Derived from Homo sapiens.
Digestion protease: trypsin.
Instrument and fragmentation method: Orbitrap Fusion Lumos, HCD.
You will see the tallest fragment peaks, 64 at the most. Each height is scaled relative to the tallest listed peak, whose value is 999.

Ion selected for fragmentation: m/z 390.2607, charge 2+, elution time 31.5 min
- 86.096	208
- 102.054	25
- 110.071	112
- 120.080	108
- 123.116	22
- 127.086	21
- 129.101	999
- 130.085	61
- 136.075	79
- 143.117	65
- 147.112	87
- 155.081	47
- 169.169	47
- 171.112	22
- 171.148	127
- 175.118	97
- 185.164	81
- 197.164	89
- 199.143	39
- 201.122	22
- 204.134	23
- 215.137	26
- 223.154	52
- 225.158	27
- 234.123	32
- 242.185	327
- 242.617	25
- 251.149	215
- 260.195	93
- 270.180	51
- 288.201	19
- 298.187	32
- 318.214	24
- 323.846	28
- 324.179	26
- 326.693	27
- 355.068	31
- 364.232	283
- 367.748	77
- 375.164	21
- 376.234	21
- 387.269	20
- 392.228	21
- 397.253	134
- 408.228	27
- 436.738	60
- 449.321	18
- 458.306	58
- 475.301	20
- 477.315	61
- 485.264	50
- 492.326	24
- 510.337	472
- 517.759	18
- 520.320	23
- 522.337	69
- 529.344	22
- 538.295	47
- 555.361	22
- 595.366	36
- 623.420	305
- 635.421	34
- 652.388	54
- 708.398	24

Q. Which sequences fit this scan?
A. VVALHLK
Chance of being right: 0.90

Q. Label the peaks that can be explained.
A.
147.112  y1
260.195  y2
397.253  y3
510.337  y4
199.143  b2
270.180  b3
520.320  b5
129.101  y1-H2O
130.085  y1-NH3
492.326  y4-H2O
171.148  a2
242.185  a3
364.232  int(LHL)
86.096  L/I immonium
110.071  H immonium